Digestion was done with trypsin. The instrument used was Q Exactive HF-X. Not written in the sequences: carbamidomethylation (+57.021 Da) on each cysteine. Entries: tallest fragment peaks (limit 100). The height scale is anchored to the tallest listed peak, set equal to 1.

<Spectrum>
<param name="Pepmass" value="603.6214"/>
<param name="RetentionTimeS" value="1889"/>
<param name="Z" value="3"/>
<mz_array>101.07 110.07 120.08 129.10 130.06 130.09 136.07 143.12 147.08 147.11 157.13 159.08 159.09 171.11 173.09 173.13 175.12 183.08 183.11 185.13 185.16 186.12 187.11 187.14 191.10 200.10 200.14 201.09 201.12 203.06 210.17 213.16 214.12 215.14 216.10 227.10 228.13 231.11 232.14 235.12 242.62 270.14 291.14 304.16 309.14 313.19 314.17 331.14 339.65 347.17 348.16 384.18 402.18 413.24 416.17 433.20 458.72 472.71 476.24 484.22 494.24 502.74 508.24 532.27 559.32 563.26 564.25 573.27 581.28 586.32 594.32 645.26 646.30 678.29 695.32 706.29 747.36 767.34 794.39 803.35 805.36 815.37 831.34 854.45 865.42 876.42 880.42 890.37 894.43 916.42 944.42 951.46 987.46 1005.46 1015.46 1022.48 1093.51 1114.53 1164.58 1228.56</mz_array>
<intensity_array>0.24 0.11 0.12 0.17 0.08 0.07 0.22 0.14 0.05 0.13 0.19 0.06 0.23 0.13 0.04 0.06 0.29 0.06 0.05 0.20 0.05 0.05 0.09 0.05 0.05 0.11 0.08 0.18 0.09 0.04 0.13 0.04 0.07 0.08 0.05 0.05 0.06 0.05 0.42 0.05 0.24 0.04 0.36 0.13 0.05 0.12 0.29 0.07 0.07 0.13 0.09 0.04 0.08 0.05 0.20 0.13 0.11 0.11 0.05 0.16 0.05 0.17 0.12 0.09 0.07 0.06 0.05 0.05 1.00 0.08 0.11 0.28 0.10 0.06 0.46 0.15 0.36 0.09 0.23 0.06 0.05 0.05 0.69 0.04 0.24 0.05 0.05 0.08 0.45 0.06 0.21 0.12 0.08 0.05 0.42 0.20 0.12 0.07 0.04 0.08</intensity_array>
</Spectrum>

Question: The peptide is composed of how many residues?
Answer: The peptide has 15 residues.

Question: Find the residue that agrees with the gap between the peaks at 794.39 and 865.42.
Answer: The distance between the peaks is 71.03, which fits the residue mass of alanine (A), 71.04.

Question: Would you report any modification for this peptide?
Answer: Yes, it is modified: oxidation on M1.

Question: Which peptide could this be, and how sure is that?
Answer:
1. M[+15.9949]DRPEWIAVNPHDGR, confident, 99%

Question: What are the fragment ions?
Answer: 110.07 (H immonium); 143.12 (AV-CO internal); 157.13 (IA-CO internal); 159.09 (W immonium); 171.11 (AV internal); 175.12 (y1); 185.13 (IA internal); 186.12 (VN-CO internal); 201.09 (b3-H2O++); 214.12 (VN internal); 227.10 (PE internal); 232.14 (y2); 235.12 (PH internal); 242.62 (y4++); 291.14 (y5++); 339.65 (y6-NH3++); 347.17 (y3); 348.16 (y6++); 416.17 (b6++); 472.71 (b7++); 484.22 (y4); 508.24 (b8++); 563.26 (y5-H2O); 564.25 (y5-NH3); 581.28 (y5); 645.26 (b5); 678.29 (y6-NH3); 695.32 (y6); 767.34 (b6-CH4SO); 794.39 (y7); 803.35 (a6); 831.34 (b6); 865.42 (y8); 944.42 (b7); 951.46 (b8-CH4SO); 1015.46 (b8); 1114.53 (b9); 1164.58 (y10); 1228.56 (b10)

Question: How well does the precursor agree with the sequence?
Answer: m/z calculated: 603.6214. Resulting error: 0.0 ppm.

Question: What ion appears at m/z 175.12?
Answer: m/z 175.12 is identified as y1, representing the last residue (R), charge 1+.

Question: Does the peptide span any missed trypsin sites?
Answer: Zero missed sites.

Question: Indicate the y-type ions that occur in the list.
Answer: y1, y2, y3, y4, y5, y6, y7, y8 and y10.